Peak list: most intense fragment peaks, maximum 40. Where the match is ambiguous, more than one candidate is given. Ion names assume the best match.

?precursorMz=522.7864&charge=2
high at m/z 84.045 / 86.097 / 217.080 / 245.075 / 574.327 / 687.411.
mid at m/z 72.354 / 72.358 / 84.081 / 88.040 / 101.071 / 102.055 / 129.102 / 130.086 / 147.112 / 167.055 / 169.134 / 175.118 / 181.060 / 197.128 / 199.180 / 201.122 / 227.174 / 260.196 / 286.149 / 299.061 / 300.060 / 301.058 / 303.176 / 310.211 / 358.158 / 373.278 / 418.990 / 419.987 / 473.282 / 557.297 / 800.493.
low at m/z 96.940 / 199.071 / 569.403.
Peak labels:
ion	m/z
y1+ +R	175.118
y2+ +Q	303.176
y4+ +GL	473.282
y5+ +T	574.327
y6+ +L	687.411
y7+ +L	800.493
b2+ +DE	245.075
b3+ +L	358.158
y2-NH3+	286.149
y5-NH3+	557.297
a1+	88.040
a2+	217.080
internal LL-CO	199.180
internal LL	227.174
E-H2O immonium	84.045
L/I immonium	86.097
Q immonium	101.071
E immonium	102.055
Best match: DELLTGLQR, probability 99%
PTMs: none
Chemical formula: C44H77N13O16
Mass error: -2.8 ppm
Matched intensity: 69%
Protein: Beta sliding clamp (dnaN, A0A0K2G663)
Neutral mass: 1043.558 Da

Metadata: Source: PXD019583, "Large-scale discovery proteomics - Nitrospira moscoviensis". Organism(s): Nitrospira moscoviensis. Experimental condition: run type: fraction series; strain: M-1; genome: NZ_CP011801.1; material: cells; medium: NOB mineral salts medium with nitrite; setting: membrane bioreactor, steady state; extract: soluble protein fraction, high pH reversed-phase fractionated; fraction: high pH fraction 2. Enzymatic digestion was performed using trypsin. Source instrument: Q Exactive.